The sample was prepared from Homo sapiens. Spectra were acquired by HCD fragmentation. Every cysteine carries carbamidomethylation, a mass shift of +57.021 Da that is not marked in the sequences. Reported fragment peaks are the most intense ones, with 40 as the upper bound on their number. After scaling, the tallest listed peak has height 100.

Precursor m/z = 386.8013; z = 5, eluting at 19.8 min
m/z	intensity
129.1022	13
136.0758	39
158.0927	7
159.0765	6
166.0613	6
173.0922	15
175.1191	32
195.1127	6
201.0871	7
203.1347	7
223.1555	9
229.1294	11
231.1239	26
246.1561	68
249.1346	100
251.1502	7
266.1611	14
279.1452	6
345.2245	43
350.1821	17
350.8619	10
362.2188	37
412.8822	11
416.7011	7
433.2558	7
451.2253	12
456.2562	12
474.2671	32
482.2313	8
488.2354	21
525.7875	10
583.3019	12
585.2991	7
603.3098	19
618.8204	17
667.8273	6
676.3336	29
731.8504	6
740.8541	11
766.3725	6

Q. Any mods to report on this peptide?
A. Nope.

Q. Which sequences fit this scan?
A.
  KHIAEDADRKYEEVAR (99%)

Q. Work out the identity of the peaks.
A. 175.1191 y1+; 246.1561 y2+; 345.2245 y3+; 474.2671 y4+; 603.3098 y5+; 766.3725 y6+; 525.7875 y8++; 350.8619 y8+++; 583.3019 y9++; 618.8204 y10++; 412.8822 y10+++; 676.3336 y11++; 451.2253 y11+++; 740.8541 y12++; 266.1611 b2+; 158.0927 y1-NH3+; 229.1294 y2-NH3+; 456.2562 y4-H2O+; 585.2991 y5-H2O+; 731.8504 y12-H2O++; 249.1346 b2-NH3+; 362.2188 b3-NH3+; 433.2558 b4-NH3+; 173.0922 int(AE-CO); 201.0871 int(AE); 223.1555 int(HI-CO); 251.1502 int(HI); 136.0758 Imm-Y